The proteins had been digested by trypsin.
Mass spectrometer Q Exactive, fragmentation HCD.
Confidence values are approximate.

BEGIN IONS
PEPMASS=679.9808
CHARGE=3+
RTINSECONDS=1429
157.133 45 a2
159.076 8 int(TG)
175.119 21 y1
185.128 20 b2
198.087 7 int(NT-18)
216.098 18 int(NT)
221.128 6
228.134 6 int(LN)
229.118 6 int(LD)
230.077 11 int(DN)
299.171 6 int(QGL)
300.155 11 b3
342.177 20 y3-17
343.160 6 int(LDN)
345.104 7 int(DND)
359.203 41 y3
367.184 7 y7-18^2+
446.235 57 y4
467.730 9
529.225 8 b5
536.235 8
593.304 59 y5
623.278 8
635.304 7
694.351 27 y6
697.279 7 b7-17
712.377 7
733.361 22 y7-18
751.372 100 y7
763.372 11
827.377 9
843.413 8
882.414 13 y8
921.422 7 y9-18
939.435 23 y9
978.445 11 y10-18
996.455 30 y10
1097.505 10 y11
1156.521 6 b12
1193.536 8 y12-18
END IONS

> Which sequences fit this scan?
ALDNDQGLNTGGMGTFSPSR - very high, 99%

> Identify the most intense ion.
The peak at m/z 751.372 is y7: the last 7 residues (GTFSPSR), charge 1+.

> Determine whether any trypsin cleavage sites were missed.
Zero missed sites.

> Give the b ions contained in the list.
b2, b3, b5 and b12.